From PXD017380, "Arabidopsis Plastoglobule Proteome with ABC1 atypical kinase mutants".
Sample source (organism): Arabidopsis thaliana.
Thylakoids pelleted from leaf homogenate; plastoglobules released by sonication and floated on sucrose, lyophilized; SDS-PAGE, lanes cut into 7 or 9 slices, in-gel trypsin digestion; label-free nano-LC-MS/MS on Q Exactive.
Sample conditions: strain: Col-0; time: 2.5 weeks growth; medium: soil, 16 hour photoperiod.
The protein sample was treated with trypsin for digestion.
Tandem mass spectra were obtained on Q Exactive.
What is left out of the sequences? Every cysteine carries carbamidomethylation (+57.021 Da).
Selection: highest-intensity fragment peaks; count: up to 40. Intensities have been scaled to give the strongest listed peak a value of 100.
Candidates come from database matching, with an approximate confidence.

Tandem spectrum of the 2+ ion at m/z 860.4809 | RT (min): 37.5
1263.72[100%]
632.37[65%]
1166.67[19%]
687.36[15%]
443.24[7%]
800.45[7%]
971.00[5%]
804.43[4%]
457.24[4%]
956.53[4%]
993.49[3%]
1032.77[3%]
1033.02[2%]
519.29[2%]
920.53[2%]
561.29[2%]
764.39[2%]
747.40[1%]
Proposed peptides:
1. ALSGQPPLK[+27.9949]LPFPGNR, 40%
Observed mass: 1718.947 Da
Assignments:
- y4, 443.24
- y6, 687.36
- y7, 800.45
- y8, 956.53
- y10, 1166.67
- y11, 1263.72
- y11 2+, 632.37
- b5, 457.24
- b9, 920.53
- b8-NH3, 747.40